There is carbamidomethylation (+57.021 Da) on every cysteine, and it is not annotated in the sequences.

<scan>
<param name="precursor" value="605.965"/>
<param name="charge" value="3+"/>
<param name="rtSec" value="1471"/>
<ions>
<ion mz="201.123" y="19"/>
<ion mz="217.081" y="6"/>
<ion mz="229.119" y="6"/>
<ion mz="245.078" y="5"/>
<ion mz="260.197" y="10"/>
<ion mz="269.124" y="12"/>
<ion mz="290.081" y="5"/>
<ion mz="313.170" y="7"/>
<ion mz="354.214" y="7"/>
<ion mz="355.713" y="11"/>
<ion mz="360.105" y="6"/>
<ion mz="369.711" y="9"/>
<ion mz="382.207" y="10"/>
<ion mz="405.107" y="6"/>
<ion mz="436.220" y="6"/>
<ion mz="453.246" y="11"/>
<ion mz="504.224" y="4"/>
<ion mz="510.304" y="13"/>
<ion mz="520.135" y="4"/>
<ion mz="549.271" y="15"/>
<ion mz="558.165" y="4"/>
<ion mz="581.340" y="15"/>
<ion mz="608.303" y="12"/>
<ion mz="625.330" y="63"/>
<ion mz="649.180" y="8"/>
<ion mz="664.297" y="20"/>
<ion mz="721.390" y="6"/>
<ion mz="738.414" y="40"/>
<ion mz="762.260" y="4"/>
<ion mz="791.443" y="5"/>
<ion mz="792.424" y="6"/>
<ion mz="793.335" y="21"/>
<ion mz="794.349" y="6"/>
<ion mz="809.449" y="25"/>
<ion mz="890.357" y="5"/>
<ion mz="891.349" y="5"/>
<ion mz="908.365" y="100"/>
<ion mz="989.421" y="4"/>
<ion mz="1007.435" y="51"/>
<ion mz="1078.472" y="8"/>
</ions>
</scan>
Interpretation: DLKPGNLAVN(+0.98)EDCELK 0.99
Modified residues: deamidation on N10
Molecular formula: C76H126N20O29S
Backbone bonds with an ion: 9 of 15
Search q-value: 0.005
Neutral mass: 1814.873 Da
Order taken from the database: D1-L2, K3-N6, C13-E14, L15-K16
Peak labels: {"260.197": "y2", "549.271": "y4", "664.297": "y5", "793.335": "y6", "908.365": "y7", "1007.435": "y8", "504.224": "y8^2", "1078.472": "y9", "229.119": "b2", "625.330": "b6", "313.170": "b6^2", "738.414": "b7", "369.711": "b7^2", "809.449": "b8", "890.357": "y7-H2O", "891.349": "y7-NH3", "989.421": "y8-H2O", "608.303": "b6-NH3", "721.390": "b7-NH3", "791.443": "b8-H2O", "792.424": "b8-NH3", "201.123": "a2", "217.081": "internal N(+0.98)E-CO", "245.078": "internal N(+0.98)E", "269.124": "internal PGN", "290.081": "internal CE", "360.105": "internal N(+0.98)ED", "382.207": "internal PGNL", "405.107": "internal EDC", "453.246": "internal PGNLA", "520.135": "internal N(+0.98)EDC"}

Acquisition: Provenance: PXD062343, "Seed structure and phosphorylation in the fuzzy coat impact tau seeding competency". The sample under study is from Homo sapiens. In vitro kinase reaction (2.5 h, 30 °C); SDS-PAGE band excised, reduced, alkylated, in-gel trypsin digest; nano C18 LC (30 min gradient) on Orbitrap Exploris 480, DDA with HCD; phosphosite search with Proteome Discoverer. Recorded for this sample: treatment: SAPK4 (MAPK13) kinase. Digestion protease: trypsin. For these measurements the instrument was Orbitrap Exploris 480 and fragmentation was done by HCD.